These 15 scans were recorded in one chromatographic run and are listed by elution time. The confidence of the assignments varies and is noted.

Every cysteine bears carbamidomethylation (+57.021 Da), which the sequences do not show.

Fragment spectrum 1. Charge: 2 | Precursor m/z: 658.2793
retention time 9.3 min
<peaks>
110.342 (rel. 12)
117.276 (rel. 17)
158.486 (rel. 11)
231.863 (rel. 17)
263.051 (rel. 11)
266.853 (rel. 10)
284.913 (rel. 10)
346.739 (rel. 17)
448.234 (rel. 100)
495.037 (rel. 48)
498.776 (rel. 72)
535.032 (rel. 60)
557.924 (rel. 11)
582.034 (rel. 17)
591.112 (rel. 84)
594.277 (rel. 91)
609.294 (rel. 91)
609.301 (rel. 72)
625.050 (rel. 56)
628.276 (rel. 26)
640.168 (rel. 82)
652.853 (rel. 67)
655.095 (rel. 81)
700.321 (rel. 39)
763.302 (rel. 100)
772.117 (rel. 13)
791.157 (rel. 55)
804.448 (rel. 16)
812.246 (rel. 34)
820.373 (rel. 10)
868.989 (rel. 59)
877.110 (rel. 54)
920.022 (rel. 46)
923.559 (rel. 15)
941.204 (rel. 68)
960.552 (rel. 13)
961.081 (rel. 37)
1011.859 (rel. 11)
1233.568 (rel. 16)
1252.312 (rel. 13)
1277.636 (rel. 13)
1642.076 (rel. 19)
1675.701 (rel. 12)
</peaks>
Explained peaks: no ion series assigned
Proposed sequence: unassigned

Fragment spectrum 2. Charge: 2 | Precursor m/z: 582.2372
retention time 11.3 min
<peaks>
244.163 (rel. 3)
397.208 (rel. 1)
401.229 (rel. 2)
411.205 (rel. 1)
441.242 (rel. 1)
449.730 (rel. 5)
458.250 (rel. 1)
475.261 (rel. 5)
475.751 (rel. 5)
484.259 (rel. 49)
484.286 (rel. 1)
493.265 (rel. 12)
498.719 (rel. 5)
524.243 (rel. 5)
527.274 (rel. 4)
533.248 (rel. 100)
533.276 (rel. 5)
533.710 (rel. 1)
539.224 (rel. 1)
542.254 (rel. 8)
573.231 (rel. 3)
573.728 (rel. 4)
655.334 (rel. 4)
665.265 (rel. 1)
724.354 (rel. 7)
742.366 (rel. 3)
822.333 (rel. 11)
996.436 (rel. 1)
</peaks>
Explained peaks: no ion series assigned
Proposed sequence: not identified

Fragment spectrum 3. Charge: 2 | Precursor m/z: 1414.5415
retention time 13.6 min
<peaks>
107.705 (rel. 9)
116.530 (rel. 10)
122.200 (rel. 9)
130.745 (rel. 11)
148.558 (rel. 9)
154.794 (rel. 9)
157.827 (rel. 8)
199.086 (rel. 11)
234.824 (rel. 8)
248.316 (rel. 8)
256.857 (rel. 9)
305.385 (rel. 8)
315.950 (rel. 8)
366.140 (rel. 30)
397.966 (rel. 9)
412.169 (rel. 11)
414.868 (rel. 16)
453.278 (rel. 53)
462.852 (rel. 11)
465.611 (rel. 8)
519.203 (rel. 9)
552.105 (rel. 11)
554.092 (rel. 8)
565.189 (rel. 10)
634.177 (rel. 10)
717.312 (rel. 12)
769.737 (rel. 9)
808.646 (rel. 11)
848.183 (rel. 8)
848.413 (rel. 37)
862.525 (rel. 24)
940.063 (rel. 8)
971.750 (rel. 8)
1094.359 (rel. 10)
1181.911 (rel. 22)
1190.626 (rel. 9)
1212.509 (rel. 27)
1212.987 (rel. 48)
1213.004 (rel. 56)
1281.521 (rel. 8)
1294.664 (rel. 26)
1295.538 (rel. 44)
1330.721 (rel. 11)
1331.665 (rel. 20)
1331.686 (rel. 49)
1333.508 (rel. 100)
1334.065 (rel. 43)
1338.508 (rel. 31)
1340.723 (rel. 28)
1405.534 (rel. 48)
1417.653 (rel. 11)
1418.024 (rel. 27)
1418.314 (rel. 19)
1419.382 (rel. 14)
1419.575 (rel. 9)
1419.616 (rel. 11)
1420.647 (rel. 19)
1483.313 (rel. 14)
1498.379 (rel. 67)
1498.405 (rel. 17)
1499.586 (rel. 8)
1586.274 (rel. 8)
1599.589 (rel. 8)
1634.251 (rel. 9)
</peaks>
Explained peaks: no ion series assigned
Proposed sequence: no confident match

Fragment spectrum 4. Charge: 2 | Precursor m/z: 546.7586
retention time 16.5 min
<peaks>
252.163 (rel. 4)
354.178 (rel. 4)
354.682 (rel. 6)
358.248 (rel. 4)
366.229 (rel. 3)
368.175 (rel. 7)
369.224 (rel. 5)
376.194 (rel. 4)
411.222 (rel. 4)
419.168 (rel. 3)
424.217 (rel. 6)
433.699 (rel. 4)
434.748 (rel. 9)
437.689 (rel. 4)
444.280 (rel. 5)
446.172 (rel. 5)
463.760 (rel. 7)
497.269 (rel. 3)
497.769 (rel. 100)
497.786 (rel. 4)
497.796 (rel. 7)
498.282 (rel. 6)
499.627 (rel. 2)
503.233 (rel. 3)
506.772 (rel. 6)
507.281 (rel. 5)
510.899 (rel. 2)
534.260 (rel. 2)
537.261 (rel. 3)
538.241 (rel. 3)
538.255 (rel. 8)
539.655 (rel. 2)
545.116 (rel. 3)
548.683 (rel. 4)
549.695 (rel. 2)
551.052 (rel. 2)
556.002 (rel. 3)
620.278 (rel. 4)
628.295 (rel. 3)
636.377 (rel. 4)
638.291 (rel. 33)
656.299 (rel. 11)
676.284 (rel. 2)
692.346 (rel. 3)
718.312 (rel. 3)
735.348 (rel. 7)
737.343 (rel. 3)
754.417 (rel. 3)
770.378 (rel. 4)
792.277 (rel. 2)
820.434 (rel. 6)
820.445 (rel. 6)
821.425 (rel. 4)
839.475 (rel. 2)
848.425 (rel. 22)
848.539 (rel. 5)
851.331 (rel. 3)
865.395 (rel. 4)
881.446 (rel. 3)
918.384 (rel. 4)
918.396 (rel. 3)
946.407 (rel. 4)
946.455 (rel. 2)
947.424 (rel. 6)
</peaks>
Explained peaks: no ion series assigned
Proposed sequence: no reliable match

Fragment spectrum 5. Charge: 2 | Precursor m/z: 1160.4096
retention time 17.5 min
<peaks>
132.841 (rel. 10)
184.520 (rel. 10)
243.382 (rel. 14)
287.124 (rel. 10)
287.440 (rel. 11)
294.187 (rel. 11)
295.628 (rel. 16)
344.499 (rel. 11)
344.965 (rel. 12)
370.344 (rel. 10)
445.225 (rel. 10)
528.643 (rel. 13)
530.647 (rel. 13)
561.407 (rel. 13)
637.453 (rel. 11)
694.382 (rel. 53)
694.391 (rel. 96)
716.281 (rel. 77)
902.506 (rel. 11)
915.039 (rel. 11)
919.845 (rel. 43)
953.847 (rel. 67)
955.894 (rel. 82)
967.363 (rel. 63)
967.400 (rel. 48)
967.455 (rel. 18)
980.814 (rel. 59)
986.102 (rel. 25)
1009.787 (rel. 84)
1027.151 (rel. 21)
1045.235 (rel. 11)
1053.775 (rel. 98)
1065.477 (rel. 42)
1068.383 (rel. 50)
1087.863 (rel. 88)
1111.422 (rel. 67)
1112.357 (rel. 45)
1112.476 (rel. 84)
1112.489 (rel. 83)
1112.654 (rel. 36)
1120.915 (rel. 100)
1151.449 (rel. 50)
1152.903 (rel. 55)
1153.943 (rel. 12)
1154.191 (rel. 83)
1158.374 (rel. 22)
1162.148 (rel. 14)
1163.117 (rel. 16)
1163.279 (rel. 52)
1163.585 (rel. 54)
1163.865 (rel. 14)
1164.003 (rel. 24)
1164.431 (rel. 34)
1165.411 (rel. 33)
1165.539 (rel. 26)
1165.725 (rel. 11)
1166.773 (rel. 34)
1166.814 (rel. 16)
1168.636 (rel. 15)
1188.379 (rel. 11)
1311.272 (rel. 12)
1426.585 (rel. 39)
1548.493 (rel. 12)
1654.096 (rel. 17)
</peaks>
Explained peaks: no ion series assigned
Proposed sequence: unassigned

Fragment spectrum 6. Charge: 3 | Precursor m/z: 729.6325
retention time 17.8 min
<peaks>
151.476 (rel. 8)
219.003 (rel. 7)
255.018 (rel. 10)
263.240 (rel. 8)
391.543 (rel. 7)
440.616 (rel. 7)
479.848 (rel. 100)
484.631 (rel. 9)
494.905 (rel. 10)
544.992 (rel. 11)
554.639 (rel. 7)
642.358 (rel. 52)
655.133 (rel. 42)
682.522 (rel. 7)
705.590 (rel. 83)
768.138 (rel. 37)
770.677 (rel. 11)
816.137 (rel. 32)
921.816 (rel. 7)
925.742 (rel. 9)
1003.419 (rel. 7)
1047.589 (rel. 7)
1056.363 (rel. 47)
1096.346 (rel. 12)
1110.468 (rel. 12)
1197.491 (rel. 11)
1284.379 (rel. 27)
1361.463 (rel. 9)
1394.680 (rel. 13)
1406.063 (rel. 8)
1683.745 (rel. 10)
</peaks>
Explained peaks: no ion series assigned
Proposed sequence: unidentified

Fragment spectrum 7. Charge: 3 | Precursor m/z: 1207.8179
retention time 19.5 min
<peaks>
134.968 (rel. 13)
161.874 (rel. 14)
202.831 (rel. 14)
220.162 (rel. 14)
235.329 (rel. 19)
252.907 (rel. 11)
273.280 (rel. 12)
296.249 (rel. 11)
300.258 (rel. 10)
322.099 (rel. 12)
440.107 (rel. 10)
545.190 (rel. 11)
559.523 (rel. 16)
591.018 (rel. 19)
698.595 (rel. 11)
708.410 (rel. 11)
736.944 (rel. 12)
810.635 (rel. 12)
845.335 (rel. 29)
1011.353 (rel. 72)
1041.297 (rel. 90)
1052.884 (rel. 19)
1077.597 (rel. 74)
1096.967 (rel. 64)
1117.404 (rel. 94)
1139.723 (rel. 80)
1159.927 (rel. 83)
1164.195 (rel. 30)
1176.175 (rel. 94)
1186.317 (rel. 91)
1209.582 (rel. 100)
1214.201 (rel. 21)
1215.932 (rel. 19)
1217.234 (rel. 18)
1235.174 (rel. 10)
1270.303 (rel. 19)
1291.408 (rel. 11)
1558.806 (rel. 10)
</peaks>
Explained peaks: no ion series assigned
Proposed sequence: not identified

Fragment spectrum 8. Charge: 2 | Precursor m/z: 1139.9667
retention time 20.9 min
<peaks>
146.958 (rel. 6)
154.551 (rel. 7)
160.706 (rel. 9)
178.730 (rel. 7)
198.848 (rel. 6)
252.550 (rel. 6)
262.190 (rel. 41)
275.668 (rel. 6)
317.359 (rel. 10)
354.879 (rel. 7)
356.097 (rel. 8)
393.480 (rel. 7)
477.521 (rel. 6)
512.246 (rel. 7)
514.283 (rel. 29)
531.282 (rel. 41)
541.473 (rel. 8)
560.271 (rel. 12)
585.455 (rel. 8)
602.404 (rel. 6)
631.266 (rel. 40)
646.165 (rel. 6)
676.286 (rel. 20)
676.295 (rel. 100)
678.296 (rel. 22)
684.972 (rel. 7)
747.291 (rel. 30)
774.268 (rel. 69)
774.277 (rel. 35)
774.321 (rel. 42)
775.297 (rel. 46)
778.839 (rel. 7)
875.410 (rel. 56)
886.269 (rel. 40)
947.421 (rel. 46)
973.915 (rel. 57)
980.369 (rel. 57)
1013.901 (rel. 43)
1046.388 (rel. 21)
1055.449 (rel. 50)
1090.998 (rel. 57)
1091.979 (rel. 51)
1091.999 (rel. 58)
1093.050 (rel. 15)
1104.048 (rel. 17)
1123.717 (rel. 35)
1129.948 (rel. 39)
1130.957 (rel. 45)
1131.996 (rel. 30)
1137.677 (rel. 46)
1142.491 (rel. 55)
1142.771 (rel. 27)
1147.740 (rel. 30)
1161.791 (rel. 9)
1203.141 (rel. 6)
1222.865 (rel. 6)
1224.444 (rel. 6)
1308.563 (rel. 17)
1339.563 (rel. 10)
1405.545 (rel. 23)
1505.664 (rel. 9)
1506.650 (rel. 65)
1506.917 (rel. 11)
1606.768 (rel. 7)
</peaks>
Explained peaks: no ion series assigned
Proposed sequence: unidentified

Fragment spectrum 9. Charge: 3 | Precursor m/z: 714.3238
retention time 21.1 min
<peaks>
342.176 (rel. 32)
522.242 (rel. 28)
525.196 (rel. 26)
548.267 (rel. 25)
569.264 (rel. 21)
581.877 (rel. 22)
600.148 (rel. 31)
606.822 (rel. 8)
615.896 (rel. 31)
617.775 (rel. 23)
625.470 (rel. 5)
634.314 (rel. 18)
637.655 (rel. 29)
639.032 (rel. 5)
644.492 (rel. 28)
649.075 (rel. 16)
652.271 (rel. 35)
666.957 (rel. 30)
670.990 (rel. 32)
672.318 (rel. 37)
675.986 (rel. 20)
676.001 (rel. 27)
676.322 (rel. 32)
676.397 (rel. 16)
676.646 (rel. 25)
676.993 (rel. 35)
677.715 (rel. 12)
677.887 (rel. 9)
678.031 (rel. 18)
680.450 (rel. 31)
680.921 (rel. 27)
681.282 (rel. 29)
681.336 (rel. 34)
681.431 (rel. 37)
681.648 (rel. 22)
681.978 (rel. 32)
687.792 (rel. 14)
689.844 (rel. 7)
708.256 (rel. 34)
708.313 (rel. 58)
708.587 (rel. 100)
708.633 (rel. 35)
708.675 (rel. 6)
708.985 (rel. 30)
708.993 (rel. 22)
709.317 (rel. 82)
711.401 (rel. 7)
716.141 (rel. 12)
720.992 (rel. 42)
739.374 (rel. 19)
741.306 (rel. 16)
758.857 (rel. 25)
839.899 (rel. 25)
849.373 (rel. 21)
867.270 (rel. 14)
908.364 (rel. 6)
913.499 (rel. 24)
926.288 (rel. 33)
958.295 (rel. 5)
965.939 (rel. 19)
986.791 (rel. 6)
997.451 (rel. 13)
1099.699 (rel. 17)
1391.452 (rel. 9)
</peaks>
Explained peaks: no ion series assigned
Proposed sequence: not identified

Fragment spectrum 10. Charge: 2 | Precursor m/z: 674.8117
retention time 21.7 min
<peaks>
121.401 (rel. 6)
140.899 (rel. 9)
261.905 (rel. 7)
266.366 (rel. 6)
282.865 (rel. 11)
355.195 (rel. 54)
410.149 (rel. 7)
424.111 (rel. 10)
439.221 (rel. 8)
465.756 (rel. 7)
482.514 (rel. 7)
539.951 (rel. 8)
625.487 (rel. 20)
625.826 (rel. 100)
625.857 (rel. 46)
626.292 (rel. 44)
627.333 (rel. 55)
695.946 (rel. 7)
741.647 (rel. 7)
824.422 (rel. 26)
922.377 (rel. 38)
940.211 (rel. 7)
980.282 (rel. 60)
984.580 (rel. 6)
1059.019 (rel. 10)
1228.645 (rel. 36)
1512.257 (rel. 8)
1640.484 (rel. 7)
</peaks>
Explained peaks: no ion series assigned
Proposed sequence: no reliable match

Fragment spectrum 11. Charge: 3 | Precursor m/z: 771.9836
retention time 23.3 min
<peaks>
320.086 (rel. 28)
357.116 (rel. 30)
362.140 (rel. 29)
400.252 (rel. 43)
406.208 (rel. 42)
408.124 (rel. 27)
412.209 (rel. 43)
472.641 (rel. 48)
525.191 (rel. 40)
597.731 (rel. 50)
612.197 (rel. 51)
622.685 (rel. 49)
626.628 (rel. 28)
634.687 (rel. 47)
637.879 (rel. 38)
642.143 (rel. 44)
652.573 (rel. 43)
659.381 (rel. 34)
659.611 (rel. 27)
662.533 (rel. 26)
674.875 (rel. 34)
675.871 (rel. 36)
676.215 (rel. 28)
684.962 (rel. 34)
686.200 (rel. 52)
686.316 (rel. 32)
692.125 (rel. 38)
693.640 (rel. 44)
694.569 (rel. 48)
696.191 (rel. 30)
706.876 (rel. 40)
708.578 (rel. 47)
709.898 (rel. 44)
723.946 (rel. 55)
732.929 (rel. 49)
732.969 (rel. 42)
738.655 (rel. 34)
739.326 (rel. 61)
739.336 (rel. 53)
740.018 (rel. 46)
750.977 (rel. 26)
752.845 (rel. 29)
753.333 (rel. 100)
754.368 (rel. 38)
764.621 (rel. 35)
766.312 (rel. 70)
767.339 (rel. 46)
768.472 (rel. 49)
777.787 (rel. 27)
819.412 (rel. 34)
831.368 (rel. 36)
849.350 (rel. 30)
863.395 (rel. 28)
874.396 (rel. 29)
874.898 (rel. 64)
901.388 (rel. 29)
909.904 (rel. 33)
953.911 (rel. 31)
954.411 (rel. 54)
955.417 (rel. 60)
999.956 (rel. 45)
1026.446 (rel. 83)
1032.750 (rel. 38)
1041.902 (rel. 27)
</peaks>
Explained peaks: no ion series assigned
Proposed sequence: no peptide assigned

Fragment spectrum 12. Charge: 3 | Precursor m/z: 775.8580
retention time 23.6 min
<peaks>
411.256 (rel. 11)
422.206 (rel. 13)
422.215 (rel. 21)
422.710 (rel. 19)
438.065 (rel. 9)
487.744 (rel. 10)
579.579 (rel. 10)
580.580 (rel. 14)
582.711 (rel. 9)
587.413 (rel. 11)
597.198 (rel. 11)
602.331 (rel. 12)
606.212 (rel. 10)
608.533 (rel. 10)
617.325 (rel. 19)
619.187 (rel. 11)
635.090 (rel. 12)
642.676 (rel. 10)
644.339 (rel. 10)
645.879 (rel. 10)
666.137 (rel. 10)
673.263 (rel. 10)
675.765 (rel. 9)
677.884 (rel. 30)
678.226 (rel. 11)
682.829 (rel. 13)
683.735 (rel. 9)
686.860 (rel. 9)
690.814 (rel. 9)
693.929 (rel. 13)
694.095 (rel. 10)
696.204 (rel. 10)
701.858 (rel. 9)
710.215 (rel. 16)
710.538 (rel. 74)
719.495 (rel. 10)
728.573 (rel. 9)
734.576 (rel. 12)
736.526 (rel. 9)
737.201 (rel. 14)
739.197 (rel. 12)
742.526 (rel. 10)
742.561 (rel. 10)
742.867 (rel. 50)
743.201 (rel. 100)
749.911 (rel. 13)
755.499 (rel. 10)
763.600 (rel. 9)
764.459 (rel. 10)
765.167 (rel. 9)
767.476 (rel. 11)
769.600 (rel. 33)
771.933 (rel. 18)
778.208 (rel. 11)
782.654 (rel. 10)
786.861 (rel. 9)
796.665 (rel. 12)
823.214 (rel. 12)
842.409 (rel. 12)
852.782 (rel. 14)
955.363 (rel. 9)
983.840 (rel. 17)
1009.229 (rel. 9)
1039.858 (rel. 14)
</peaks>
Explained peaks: no ion series assigned
Proposed sequence: no reliable match

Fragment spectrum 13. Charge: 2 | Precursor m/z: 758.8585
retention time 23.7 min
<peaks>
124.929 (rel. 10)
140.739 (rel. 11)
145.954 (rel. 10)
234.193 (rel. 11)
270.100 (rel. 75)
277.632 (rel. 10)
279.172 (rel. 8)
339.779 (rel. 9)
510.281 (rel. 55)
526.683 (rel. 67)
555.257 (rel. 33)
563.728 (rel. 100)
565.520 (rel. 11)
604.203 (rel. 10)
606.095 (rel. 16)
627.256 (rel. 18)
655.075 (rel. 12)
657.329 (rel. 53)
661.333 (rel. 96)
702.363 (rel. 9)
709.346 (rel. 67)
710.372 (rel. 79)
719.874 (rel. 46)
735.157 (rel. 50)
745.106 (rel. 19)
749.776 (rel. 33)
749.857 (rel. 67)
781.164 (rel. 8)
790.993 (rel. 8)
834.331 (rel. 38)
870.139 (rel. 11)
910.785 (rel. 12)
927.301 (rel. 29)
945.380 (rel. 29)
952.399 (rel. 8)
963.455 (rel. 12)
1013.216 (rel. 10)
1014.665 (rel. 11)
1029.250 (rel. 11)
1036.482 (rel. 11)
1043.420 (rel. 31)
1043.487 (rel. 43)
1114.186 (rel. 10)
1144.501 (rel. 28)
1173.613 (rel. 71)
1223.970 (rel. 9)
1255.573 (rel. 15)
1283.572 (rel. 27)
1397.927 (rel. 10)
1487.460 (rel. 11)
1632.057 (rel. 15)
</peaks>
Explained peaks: no ion series assigned
Proposed sequence: no reliable match

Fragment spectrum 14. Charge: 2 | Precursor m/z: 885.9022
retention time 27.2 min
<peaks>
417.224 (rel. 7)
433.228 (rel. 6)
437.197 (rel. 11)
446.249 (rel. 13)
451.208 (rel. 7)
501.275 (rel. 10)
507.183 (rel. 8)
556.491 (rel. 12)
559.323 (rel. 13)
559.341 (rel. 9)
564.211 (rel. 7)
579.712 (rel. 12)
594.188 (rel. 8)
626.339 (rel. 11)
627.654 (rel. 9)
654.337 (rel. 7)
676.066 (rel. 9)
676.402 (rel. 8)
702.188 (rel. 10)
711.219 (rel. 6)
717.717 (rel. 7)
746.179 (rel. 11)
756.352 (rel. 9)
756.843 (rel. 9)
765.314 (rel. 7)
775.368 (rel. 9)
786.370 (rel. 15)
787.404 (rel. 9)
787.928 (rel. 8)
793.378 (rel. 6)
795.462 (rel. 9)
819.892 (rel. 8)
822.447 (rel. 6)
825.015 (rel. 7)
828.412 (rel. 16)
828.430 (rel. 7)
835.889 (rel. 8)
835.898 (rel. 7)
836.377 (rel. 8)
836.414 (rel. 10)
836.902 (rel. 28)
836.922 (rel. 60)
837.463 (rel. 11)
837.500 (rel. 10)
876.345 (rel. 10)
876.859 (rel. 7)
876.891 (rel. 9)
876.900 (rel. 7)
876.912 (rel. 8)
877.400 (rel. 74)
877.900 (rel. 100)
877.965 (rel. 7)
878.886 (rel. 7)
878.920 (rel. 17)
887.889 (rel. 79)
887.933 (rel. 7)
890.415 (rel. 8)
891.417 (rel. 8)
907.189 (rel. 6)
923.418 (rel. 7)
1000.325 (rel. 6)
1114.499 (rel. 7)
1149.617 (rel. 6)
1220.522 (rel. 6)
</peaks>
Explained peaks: no ion series assigned
Proposed sequence: no confident match

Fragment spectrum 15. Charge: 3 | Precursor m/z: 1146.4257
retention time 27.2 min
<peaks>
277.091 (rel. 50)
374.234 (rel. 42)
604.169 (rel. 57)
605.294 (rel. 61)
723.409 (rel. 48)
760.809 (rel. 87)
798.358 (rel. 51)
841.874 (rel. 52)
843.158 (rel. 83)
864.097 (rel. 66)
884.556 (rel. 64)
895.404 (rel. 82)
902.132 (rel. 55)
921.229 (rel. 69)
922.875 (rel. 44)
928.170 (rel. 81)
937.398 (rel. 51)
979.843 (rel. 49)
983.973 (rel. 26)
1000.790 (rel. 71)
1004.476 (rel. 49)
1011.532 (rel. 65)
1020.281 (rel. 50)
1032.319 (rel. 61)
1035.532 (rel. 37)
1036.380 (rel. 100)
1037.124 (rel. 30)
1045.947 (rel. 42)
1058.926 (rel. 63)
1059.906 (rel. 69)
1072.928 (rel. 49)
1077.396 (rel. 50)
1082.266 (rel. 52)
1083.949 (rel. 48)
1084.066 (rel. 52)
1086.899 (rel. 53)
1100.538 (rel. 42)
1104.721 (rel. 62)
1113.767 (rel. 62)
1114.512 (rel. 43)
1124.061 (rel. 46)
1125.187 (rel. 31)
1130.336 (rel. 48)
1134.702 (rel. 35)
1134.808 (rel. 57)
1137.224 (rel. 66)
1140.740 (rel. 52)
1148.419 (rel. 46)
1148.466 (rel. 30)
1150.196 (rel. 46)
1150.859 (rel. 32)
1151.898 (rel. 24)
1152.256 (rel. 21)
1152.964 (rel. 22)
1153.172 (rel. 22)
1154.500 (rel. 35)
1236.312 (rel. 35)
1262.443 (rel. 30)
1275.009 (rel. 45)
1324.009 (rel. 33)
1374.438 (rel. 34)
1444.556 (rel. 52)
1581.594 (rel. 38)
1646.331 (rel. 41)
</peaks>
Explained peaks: no ion series assigned
Proposed sequence: none found

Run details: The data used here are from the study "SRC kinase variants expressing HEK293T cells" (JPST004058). Taxon: Homo sapiens. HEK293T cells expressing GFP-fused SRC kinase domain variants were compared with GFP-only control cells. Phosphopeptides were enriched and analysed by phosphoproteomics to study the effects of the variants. The sample: strain: HEK293T; material: cell lysate; extract: TiO2 phosphopeptide enrichment. Digestion enzyme: trypsin.